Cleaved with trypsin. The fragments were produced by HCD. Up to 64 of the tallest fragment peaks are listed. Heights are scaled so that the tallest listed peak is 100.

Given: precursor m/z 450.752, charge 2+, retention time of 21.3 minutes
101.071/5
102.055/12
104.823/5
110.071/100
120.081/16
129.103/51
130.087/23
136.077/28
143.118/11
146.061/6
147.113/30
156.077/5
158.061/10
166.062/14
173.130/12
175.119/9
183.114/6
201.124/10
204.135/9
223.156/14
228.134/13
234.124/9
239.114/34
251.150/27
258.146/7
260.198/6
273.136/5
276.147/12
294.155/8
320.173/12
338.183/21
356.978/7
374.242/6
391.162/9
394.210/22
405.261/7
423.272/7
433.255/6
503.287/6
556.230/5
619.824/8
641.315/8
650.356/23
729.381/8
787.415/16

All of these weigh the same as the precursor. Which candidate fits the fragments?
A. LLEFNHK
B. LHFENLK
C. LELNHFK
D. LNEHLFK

Select B (LHFENLK).

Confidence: 99%
Assignments: imm(E) 102.055, imm(H) 110.071, imm(F) 120.081, y1-H2O+ 129.103, y1-NH3+ 130.087, y1+ 147.113, a2+ 223.156, int NL 228.134, b2+ 251.150, y2+ 260.198, y3+ 374.242, int FEN 391.162, y6++ 394.210, y4+ 503.287, b5+ 641.315, y5+ 650.356, y6+ 787.415